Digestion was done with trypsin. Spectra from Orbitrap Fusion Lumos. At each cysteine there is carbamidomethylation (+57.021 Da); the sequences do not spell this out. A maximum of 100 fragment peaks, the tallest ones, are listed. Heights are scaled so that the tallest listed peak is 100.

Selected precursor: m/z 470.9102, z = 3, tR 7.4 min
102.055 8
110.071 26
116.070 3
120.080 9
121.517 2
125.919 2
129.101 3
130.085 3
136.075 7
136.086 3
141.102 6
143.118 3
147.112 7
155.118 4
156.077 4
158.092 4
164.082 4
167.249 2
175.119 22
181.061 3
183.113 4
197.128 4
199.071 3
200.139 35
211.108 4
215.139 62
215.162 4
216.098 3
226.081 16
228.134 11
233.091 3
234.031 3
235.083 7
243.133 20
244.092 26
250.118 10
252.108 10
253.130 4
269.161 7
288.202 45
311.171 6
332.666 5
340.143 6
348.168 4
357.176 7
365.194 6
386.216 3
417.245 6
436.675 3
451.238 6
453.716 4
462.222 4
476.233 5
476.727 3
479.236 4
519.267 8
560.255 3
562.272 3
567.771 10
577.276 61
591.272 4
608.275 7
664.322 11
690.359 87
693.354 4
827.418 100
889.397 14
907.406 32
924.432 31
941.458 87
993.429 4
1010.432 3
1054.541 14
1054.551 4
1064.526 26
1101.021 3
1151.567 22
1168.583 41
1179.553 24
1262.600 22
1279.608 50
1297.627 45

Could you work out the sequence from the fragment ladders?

Precursor at m/z 470.9102 and 3+, hence neutral mass 1409.709 Da.

y series, read from the C-terminus, beginning at water plus a proton (19.018):
y1 175.119: +156.101 = R
y2 288.202: +113.083 = L/I
y3 417.245: +129.043 = E
y4 577.276: +160.031 = C(+57.02)
y5 690.359: +113.083 = L/I
y6 827.418: +137.059 = H
y7 941.458: +114.040 = N
y8 1054.551: +113.093 = L/I
y9 1168.583: +114.032 = N
y10 1297.627: +129.044 = E
Last y ion to MH+: 113.09 = L/I

Reading the b ions from the N-terminus, with a proton (1.007) as the start:
b2 243.133: +242.126 = a gap (could be E + L/I, or K + N, in either order)
b3 357.176: +114.043 = N

The peptide IENINHLCELR is the match, with a theoretical mass of 1409.709 Da. Telling L from I takes more than these masses.

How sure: very strong
Annotated peaks: immonium E = 102.06, immonium H = 110.07, y1-NH3 = 158.09, y1 = 175.12, internal-NI-CO = 200.14, a2 = 215.14, internal-EN-CO = 216.10, internal-EN-H2O = 226.08, internal-NI = 228.13, b2 = 243.13, internal-EN = 244.09, internal-NH = 252.11, y2 = 288.20, b3 = 357.18, internal-INH = 365.19, y3 = 417.25, internal-NINH = 479.24, y8-NH3^2+ = 519.27, y4 = 577.28, y5 = 690.36, y6 = 827.42, y7-NH3 = 924.43, y7 = 941.46, y8 = 1054.55, y9-NH3 = 1151.57, y9 = 1168.58, y10-H2O = 1279.61, y10 = 1297.63